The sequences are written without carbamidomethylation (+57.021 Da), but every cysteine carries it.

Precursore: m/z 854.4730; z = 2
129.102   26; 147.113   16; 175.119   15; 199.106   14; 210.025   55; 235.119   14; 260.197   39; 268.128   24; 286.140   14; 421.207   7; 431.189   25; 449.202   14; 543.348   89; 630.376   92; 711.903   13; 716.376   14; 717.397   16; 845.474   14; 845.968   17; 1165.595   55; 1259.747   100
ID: TPSYPHLQQIPSVIK (prob. 90%)
Calculated mass: 1706.9356 Da
Intensity explained: 85%
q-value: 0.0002
Protein's organism: Pseudomonas putida
Order not fixed by the main ion series: T1-P2, P5-I10, P11-V13
What each peak is: 129.102 y1-H2O; 147.113 y1; 199.106 b2; 235.119 int. PH; 260.197 y2; 268.128 b3-H2O; 286.140 b3; 421.207 a4; 431.189 b4-H2O; 449.202 b4; 543.348 y5; 630.376 y11++; 711.903 y12++; 845.474 parent-H2O++; 845.968 parent-NH3++; 1165.595 b10; 1259.747 y11

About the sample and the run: Derived from Pseudomonas putida KT2440. Digested with trypsin. Recorded on LTQ Orbitrap XL.